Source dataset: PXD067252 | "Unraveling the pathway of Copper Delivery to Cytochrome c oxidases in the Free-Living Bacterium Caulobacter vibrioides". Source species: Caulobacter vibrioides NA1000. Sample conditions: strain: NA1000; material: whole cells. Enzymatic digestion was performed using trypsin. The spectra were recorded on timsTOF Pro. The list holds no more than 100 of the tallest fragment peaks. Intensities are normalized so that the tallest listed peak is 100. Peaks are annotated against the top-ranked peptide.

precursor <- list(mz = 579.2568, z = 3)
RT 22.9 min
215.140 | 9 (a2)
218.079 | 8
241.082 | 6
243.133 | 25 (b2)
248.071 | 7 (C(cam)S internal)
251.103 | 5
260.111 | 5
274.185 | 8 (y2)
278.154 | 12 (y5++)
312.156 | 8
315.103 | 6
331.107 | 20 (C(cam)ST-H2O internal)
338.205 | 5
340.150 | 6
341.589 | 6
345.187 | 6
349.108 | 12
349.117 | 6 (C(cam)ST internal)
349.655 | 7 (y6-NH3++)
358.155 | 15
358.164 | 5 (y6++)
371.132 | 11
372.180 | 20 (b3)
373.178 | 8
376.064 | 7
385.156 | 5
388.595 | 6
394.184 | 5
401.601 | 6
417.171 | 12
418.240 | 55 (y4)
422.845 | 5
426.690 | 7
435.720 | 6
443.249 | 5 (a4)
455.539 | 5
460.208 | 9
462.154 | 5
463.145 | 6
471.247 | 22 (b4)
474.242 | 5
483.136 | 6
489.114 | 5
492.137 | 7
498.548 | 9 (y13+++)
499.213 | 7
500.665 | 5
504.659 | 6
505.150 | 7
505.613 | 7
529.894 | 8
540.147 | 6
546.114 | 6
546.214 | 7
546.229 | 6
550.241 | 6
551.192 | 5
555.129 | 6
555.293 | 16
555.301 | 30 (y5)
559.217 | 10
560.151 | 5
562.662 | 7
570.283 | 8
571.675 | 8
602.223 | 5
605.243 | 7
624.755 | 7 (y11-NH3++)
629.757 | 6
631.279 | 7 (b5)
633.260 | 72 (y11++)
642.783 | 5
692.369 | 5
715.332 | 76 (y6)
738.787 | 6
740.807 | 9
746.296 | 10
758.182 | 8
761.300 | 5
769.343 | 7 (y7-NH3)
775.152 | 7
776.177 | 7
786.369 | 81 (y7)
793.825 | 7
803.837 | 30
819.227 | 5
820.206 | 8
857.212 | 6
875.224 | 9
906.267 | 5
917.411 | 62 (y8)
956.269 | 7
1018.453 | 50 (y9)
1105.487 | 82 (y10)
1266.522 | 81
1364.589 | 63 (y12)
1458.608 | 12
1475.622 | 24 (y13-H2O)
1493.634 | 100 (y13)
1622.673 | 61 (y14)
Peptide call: LEEVC(cam)STMAC(cam)HGSVR
Conf.: 99%
Mods: carbamidomethylation on C5 and carbamidomethylation on C10 | Monoisotopic mass: 1734.7488 Da | Precursor error: -0.1 ppm | Backbone bonds with an ion: 12 of 14 | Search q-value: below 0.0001 | Protein: DNA mismatch repair protein MutL (mutL, B8H173) | Protein positions: 575-589 | Taxon: Caulobacter vibrioides | Order taken from the database: G12-S13, V14-R15